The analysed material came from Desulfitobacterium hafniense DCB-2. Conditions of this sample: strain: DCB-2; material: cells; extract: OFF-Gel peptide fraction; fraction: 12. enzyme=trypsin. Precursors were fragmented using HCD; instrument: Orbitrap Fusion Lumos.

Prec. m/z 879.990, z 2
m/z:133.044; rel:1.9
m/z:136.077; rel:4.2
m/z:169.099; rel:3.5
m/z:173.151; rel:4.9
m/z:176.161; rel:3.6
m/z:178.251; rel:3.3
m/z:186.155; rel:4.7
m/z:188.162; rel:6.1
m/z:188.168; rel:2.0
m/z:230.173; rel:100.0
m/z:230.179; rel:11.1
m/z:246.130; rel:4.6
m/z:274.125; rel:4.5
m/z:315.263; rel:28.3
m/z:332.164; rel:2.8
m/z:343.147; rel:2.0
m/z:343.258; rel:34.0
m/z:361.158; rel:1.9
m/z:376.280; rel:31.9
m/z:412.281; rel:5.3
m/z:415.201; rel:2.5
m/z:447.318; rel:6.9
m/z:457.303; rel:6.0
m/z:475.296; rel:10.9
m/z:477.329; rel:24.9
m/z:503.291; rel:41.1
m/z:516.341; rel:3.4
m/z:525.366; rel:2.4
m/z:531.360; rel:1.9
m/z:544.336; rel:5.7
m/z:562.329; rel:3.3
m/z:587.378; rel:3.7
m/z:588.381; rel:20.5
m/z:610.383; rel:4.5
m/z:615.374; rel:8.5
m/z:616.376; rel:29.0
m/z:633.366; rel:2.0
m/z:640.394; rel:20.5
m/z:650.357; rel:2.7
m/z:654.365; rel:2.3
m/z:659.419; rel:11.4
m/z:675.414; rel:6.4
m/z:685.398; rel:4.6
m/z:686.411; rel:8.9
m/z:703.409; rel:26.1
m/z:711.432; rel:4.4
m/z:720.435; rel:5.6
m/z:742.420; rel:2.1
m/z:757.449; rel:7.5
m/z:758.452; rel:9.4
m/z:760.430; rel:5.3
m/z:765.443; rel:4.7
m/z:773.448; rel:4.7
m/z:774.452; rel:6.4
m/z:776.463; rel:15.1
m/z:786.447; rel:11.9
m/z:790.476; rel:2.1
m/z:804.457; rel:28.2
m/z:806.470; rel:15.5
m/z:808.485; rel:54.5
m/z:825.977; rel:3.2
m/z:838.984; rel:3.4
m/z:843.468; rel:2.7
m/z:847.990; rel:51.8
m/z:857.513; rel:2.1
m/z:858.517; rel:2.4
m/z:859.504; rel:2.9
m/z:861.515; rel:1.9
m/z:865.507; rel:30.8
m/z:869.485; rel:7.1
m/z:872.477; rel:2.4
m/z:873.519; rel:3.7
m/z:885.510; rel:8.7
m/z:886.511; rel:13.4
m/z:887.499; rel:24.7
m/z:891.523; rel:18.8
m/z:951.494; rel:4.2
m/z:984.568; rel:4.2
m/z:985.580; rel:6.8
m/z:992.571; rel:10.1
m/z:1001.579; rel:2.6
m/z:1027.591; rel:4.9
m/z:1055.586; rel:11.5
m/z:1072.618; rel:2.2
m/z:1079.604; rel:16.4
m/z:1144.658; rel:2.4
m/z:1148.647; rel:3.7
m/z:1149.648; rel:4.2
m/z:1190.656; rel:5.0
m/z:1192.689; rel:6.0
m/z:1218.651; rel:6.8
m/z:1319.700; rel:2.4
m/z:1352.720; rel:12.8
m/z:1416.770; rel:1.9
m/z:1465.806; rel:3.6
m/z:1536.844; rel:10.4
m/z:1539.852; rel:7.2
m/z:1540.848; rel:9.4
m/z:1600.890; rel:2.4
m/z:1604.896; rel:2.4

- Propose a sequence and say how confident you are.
  (tmt)-IC(cam)LSTM(ox)PAYTK(tmt) [0.99]

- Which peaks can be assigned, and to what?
  376.280	y1
477.329	y2
640.394	y3
711.432	y4
808.485	y5
343.258	b1
503.291	b2
616.376	b3
703.409	b4
804.457	b5
951.494	b6
790.476	y5-H2O
891.523	y6-CH4SO
992.571	y7-CH4SO
1079.604	y8-CH4SO
1192.689	y9-CH4SO
1352.720	y10-CH4SO
685.398	b4-H2O
786.447	b5-H2O
887.499	b6-CH4SO
1055.586	b8-CH4SO
1218.651	b9-CH4SO
1319.700	b10-CH4SO
315.263	a1
475.296	a2
588.381	a3
675.414	a4
776.463	a5
847.990	precursor-CH4SO++
332.164	internal-PAY
343.147	internal-C(cam)LS-H2O
361.158	internal-C(cam)LS
133.044	imm C(cam)
136.077	imm Y
230.173	cleaved tag

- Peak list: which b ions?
  b1, b2, b3, b4, b5 and b6.